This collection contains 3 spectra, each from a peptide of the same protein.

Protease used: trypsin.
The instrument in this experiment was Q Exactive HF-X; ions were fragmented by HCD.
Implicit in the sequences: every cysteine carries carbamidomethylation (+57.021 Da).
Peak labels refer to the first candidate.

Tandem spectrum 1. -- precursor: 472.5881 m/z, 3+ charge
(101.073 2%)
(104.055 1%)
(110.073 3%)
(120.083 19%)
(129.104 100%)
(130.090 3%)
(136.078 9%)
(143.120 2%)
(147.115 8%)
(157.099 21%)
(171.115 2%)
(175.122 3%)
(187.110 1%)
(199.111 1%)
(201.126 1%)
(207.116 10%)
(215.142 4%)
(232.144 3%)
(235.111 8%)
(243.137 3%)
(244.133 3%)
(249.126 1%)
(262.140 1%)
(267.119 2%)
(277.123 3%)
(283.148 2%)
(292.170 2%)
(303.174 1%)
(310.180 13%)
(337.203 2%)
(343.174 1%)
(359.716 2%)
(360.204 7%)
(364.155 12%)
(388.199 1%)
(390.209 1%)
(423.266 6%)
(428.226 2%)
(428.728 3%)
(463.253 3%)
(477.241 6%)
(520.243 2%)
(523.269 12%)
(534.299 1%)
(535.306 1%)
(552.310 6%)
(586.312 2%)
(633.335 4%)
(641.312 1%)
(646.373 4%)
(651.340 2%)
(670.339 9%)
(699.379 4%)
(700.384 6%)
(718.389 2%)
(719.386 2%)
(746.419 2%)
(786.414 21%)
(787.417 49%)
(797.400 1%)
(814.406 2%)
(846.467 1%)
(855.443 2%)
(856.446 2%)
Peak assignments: y1 +R (175.122); y2 +G (232.144); y3 +Q (360.204); y4 +Y (523.269); y4^2+ (262.140); y5 +F (670.339); b2 +FE (277.123); b4 +KD (520.243); b5 +L (633.335); b6 +L (746.419); y3-17 (343.174); a2 (249.126); imm. Q (101.073); imm. F (120.083); imm. Y (136.078)
Best match: FEKDLLFYQGR (prob. 0.99)

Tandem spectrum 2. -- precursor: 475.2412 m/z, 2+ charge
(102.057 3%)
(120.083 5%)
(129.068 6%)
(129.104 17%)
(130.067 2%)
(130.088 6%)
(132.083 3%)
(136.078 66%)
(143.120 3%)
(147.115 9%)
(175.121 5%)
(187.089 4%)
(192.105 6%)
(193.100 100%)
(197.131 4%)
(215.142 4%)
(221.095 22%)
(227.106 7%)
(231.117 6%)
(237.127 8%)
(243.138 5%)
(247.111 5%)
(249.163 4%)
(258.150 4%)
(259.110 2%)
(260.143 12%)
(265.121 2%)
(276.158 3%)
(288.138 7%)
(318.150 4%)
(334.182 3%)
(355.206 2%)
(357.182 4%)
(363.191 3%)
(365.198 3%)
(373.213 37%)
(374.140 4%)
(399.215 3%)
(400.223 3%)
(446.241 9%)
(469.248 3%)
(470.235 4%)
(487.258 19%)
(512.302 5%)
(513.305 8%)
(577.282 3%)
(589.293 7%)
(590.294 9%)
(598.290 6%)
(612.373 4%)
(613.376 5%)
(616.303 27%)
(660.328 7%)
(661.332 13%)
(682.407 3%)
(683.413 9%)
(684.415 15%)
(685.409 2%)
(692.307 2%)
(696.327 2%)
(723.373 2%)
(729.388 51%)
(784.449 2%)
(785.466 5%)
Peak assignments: y1 +K (147.115); y2 +E (276.158); y3 +P (373.213); y4 +N (487.258); y5 +E (616.303); y6 +L (729.388); y6^2+ (365.198); b2 +GY (221.095); b3 +L (334.182); y1-18 (129.104); y1-17 (130.088); y2-18 (258.150); y3-18 (355.206); y4-18 (469.248); y4-17 (470.235); y5-18 (598.290); a2 (193.100); LE-28 internal (215.142); PE internal (227.106); LE internal (243.138); LEN internal (357.182); imm. E (102.057); imm. Y (136.078)
Best match: GYLENPEK (prob. 0.99)

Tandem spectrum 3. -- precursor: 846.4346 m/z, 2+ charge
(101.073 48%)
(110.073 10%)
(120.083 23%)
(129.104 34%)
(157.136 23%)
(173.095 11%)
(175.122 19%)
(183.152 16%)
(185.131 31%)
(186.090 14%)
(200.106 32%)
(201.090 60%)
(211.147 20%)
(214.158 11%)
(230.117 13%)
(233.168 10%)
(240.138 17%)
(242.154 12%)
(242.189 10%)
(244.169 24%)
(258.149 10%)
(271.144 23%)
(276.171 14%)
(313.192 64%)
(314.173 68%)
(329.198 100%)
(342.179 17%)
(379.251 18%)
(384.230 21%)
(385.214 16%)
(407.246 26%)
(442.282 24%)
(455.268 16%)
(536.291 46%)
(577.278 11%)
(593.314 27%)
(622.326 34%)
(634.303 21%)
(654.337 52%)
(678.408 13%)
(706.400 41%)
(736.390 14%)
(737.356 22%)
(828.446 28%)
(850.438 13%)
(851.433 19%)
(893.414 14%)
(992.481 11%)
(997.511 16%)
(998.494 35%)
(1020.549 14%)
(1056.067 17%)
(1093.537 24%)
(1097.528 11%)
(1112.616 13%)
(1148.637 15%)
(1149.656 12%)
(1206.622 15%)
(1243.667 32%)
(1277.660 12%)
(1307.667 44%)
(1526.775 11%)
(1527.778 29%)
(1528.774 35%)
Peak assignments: y1 +R (175.122); y3 +PG (329.198); y4 +I (442.282); y6 +YM (736.390); y9 +VM[+15.9949]D (1097.528); y11 +PL (1307.667); y11^2+ (654.337); b2 +AE (201.090); b3 +L (314.173); b4 +A (385.214); y11-64 (1243.667); a2 (173.095)
Best match: AELAPLVM[+15.9949]DYMIPGR (prob. 0.90)

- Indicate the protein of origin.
  D-alanine--D-alanyl carrier protein ligase (dltA, A0A1D2LZF9, Brochothrix thermosphacta).

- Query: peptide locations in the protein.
  GYLENPEK (359-366), FEKDLLFYQGR (388-398), AELAPLVMDYMIPGR (465-479).

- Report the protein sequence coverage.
  Out of 505 residues, 34; that is 7%.